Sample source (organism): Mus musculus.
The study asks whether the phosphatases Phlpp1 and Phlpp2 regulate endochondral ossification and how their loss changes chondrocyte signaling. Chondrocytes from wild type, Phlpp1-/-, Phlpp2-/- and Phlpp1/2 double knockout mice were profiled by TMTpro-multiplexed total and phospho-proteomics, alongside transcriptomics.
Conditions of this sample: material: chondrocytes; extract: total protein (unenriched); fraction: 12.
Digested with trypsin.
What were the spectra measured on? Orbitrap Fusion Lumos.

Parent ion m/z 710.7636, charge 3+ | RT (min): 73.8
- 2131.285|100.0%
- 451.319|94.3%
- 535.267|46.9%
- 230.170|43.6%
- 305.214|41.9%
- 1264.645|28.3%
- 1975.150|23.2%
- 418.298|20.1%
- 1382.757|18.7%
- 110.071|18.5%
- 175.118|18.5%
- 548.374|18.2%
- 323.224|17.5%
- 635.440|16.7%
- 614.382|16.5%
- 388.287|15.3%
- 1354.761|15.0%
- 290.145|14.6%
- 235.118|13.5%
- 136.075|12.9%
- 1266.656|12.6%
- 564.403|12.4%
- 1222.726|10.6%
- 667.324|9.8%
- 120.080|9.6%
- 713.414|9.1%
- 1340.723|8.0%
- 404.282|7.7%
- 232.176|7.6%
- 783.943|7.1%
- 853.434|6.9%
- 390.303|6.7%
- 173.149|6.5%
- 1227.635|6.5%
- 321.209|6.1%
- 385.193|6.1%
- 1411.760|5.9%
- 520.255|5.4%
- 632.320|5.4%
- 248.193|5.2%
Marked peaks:
ion	m/z
y(1)	451.319
y(2)	564.403
y(3)	635.440
b(1)	418.298
b(5)	1222.726
b(6)	1382.757
b(8)²⁺	783.943
a(1)	390.303
a(6)	1354.761
tag ion	305.214
Suggested sequence: [TMTpro]-LK[TMTpro]EENC[Carbamidomethyl]IALK[TMTpro]
Certainty: 99%
Modified residues: a TMTpro tag on the N-terminus, a TMTpro tag on K2, carbamidomethylation on C6 and a TMTpro tag on K10; Monoisotopic mass: 2129.2700 Da; Error: -0.5 ppm; Intensity explained: 32%; Cleavages seen: 6 of 9; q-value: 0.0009; From protein: Golgb1 protein (Golgb1, B2RWW2); Protein positions: 2216-2225; Organism: Mus musculus; Precursor neutral mass: 2129.269 Da